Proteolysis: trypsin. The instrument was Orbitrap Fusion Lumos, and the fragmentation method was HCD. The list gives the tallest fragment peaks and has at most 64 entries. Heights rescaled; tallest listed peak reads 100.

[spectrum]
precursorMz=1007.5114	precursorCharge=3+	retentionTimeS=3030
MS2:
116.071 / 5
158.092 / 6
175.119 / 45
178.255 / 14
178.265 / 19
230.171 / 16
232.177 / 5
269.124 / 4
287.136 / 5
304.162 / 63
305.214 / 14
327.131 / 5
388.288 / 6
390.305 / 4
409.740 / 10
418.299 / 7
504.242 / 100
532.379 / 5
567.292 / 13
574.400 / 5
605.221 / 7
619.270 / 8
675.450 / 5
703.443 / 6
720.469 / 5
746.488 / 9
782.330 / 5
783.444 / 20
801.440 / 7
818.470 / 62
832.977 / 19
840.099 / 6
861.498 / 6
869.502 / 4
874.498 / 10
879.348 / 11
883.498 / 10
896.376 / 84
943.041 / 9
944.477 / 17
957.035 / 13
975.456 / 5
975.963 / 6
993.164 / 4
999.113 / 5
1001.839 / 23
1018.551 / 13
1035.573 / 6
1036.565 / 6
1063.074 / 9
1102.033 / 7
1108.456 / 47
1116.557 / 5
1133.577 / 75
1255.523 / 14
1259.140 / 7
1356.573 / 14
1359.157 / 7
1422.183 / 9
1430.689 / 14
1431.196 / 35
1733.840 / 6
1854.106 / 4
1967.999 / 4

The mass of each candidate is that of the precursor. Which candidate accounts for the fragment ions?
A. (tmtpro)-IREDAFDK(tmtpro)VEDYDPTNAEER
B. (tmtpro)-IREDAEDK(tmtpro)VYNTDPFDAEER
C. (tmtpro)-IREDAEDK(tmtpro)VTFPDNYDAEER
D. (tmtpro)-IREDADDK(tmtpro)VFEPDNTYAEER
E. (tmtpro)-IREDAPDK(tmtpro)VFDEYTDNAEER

Best fit: C

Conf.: confident
Fragment annotation:
175.119: y1
304.162: y2
504.242: y4
619.270: y5
782.330: y6
896.376: y7
1108.456: y9
1255.523: y10
1356.573: y11
944.477: y13^2+
1102.033: y16^2+
418.299: b1
574.400: b2
703.443: b3
818.470: b4
409.740: b4^2+
1018.551: b6
1133.577: b7
567.292: b7^2+
783.444: b8^2+
832.977: b9^2+
883.498: b10^2+
957.035: b11^2+
1063.074: b13^2+
1259.140: b16^2+
158.092: y1-NH3
287.136: y2-NH3
879.348: y7-NH3
801.440: b4-NH3
1116.557: b7-NH3
874.498: b10-H2O^2+
390.305: a1
675.450: a3
1001.839: parent-NH3^3+
327.131: int. PDN
532.379: int. K(tmtpro)V
605.221: int. PDNYD
305.214: tag ion